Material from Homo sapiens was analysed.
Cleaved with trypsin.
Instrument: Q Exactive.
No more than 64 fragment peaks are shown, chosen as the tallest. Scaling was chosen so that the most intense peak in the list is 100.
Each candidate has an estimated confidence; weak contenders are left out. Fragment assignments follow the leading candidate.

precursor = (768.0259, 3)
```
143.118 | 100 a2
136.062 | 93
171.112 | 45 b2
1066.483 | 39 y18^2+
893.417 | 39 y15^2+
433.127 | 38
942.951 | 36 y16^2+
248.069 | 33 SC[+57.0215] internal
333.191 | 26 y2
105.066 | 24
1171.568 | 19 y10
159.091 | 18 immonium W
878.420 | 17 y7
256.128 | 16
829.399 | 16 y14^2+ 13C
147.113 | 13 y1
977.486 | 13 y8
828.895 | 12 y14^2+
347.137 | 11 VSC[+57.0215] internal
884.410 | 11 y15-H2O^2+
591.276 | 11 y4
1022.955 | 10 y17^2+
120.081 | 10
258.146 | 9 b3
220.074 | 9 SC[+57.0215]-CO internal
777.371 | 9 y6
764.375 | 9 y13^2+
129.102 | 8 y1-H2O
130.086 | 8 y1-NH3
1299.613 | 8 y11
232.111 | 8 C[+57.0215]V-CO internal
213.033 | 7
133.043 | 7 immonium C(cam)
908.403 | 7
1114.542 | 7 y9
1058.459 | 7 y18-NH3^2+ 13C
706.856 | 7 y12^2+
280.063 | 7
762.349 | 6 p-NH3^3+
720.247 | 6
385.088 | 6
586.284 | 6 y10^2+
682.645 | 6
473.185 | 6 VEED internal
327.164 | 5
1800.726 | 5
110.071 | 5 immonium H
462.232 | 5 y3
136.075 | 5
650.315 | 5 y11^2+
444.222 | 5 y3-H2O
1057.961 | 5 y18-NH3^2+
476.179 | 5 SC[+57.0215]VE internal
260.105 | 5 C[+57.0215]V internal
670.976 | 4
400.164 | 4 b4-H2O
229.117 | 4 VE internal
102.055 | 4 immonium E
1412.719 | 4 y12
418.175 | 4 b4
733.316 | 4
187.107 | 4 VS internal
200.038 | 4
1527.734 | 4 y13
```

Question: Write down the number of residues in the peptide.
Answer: The peptide is 20 residues long.

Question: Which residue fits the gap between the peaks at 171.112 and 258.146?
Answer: The gap comes to 87.034. The residue that fits is serine (S), residue mass 87.032.

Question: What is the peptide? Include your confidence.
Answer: AVSC[+57.0215]VEEDIQGHVTSVEEWK (99%)

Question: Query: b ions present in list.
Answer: b2, b3 and b4.